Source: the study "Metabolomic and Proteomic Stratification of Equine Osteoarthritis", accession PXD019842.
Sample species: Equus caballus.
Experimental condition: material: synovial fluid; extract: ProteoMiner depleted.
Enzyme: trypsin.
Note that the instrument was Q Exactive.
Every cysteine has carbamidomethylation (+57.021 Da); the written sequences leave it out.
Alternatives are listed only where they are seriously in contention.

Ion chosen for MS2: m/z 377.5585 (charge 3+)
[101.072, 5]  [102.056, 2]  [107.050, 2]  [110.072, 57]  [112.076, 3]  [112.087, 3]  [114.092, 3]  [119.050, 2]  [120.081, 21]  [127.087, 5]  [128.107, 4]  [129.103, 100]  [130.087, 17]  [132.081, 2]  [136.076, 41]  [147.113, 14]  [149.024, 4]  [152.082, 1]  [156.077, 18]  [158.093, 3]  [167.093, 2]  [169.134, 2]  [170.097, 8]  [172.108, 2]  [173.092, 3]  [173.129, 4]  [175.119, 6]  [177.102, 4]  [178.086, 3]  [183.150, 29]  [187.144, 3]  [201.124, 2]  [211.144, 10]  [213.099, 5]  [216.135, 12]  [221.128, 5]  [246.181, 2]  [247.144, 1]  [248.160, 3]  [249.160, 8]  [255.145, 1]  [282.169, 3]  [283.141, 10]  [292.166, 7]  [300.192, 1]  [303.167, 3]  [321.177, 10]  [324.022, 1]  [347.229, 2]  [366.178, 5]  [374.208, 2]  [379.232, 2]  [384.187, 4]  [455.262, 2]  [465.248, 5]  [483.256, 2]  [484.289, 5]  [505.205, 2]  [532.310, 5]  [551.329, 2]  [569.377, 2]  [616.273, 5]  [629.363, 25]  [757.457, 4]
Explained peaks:
147.113: y1 +K
246.181: y2 +V
347.229: y3 +T
532.310: y5 +GQ
629.363: y6 +P
757.457: y7 +K
379.232: y7++
211.144: b2 +PI
374.208: b3 +Y
129.103: y1-H2O
130.087: y1-NH3
484.289: b4-H2O
183.150: a2
283.141: PGQ internal
384.187: PGQT internal
483.256: PGQTV internal
101.072: immonium Q
136.076: immonium Y
Peptide: PIYKPGQTVK, probability 99%
Precursor error: +3.6 ppm
Intensity explained: 52%
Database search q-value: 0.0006
Source protein: Alpha-2-macroglobulin (A2M, F6RI47)
Protein positions: 136-145
Neutral mass: 1129.654 Da
Order not fixed by the main ion series: P1-I2, G6-Q7